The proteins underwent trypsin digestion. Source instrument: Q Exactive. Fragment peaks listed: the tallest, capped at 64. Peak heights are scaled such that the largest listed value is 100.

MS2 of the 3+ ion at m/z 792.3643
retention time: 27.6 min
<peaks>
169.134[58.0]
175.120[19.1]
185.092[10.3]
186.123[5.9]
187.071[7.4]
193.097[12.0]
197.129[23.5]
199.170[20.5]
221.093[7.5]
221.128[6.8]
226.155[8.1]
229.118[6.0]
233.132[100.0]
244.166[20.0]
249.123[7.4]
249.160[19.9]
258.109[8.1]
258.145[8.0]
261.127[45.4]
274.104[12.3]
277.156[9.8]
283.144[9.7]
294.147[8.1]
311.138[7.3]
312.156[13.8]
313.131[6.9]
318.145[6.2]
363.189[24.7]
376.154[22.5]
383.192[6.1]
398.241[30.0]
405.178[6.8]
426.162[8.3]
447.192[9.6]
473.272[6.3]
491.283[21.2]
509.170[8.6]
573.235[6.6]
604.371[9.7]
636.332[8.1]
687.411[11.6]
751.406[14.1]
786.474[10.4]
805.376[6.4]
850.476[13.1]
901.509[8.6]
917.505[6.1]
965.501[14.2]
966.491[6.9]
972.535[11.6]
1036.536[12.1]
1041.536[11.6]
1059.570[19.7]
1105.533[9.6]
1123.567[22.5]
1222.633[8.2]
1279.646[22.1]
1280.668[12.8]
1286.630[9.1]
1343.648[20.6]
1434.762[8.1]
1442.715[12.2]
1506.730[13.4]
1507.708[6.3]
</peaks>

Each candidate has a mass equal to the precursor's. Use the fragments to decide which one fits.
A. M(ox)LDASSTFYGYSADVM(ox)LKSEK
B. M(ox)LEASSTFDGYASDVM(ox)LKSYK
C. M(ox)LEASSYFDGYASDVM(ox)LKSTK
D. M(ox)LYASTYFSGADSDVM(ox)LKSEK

Best fit: A

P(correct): 99%
Peak assignments:
- int DA, 187.071
- int YG-CO, 193.097
- b(2)-CH4SO, 197.129
- int YG, 221.093
- int TF-CO, 221.128
- int LD, 229.118
- a(2), 233.132
- int TF, 249.123
- y(2)-H2O, 258.145
- b(2), 261.127
- int DAS, 274.104
- int FY-CO, 283.144
- int FY, 311.138
- b(3)-CH4SO, 312.156
- y(3), 363.189
- b(3), 376.154
- b(4)-CH4SO, 383.192
- b(4), 447.192
- y(4)-H2O, 473.272
- y(4), 491.283
- y(5), 604.371
- y(6), 751.406
- y(7)-CH4SO, 786.474
- b(8)-CH4SO, 805.376
- y(7), 850.476
- y(8), 965.501
- y(9)-CH4SO, 972.535
- y(9), 1036.536
- y(10)-CH4SO, 1059.570
- y(20)-H2O(2+), 1105.533
- y(10), 1123.567
- y(11)-CH4SO, 1222.633
- y(11), 1286.630
- y(12), 1343.648
- y(13)-CH4SO, 1442.715
- y(13), 1506.730